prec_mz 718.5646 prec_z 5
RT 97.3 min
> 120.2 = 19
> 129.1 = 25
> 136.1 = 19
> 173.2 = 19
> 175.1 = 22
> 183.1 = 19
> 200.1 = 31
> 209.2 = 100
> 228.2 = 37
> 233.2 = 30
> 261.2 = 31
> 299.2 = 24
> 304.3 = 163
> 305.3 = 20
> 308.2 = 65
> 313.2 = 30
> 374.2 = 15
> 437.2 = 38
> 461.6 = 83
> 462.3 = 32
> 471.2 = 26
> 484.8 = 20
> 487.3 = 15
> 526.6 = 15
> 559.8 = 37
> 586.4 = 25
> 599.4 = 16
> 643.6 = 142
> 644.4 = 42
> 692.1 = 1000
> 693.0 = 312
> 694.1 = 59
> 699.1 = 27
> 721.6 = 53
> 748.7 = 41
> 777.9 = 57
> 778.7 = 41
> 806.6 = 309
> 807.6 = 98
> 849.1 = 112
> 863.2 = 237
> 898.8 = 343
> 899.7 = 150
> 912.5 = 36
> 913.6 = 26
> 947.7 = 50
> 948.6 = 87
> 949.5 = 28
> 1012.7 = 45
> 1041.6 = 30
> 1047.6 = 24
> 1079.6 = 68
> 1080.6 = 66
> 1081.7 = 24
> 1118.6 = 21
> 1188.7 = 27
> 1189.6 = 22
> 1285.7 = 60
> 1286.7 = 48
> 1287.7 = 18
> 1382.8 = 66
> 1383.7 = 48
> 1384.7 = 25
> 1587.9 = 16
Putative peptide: AHVESFNYAVHEGLGLAVQAIPPFEFAFKDER
Confidence: confident
Modified residues: none
Molecular formula: C167H242N42O47
Intensity explained: 61%
Order not fixed by the main ion series: A1-H2, S5-V10, H11-E12, V18-A20, F26-D30
Explained peaks: 175.1 -> y1+, 304.3 -> y2+, 912.5 -> y7+, 1041.6 -> y8+, 1188.7 -> y9+, 643.6 -> y10++, 1382.8 -> y11+, 692.1 -> y11++, 748.7 -> y12++, 209.2 -> b2+, 308.2 -> b3+, 437.2 -> b4+, 1118.6 -> b10+, 559.8 -> b10++, 1384.7 -> b12+, 721.6 -> b13++, 777.9 -> b14++, 806.6 -> b15++, 863.2 -> b16++, 898.8 -> b17++, 1047.6 -> b20++, 120.2 -> F immonium, 136.1 -> Y immonium, 913.6 -> y7+ M+1, 1189.6 -> y9+ M+1, 1383.7 -> y11+ M+1

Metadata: The sample comes from Homo sapiens. Experimental condition: strain: HEK293T; material: cells; extract: GFP-Trap immunoprecipitate, on-bead tryptic digest. Peptides were produced with trypsin as the protease. The mass spectrometer used was Orbitrap Fusion, with HCD as the fragmentation method. Fragments were measured at unit resolution, so match them within 0.5 m/z.